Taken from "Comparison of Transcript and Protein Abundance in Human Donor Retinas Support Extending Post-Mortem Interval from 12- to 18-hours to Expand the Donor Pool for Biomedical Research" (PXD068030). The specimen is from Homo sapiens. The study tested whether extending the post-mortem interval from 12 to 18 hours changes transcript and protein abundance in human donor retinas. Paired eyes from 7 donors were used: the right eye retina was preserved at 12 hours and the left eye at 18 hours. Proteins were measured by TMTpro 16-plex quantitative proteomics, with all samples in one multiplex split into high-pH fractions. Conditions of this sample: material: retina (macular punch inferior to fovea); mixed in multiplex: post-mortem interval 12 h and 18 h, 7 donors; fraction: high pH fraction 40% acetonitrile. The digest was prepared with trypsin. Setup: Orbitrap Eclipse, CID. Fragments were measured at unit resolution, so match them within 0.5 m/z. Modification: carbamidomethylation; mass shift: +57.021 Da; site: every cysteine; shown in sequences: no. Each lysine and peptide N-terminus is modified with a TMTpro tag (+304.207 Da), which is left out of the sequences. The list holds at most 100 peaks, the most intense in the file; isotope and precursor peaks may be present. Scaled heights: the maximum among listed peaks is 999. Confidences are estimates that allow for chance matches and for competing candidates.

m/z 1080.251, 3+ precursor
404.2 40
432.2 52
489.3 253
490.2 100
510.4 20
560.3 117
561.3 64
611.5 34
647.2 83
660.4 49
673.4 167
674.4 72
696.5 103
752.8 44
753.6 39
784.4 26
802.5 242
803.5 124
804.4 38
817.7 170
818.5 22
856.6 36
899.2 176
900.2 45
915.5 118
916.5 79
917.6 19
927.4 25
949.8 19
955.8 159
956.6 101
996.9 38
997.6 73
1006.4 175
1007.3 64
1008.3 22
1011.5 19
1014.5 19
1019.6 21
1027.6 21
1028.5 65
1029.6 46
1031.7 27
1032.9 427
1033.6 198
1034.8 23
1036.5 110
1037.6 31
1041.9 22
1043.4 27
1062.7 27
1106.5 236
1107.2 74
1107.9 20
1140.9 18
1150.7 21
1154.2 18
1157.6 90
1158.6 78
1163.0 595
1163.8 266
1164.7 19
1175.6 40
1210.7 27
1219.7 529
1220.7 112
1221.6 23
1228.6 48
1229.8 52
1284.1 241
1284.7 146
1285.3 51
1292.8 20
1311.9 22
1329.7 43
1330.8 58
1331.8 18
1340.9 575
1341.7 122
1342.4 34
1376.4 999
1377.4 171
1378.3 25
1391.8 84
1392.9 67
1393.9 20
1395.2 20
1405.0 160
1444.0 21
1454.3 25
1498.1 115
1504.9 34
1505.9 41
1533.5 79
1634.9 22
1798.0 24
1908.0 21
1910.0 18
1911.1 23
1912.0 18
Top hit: VGAGAPVYMAAVLEYLTAEILELAGN(deam)AAR
Estimated confidence: 80%
Runners-up: none of these (20%)
Measured neutral mass: 3237.731 Da
Fragment annotation: [(404.2, "b(1)"), (432.2, "y(4)"), (489.3, "y(5)"), (490.2, "y(5) 13C"), (560.3, "y(6)"), (647.2, "b(11)++"), (660.4, "b(5)"), (673.4, "y(7)"), (674.4, "y(7) 13C"), (696.5, "b(12)++"), (784.4, "y(8)-H2O"), (802.5, "y(8)"), (817.7, "b(14)++"), (856.6, "b(7)"), (899.2, "b(15)++"), (915.5, "y(9)"), (916.5, "y(9) 13C"), (955.8, "b(16)++"), (1006.4, "b(17)++"), (1019.6, "b(8)"), (1028.5, "y(10)"), (1029.6, "y(10) 13C"), (1032.9, "b(18)-H2O++"), (1106.5, "b(19)++"), (1150.7, "b(9)"), (1157.6, "y(11)"), (1158.6, "y(11) 13C"), (1163.0, "b(20)++"), (1228.6, "y(12)"), (1284.1, "b(22)++"), (1292.8, "b(11)"), (1329.7, "y(13)"), (1391.8, "b(12)"), (1392.9, "b(12) 13C"), (1504.9, "b(13)")]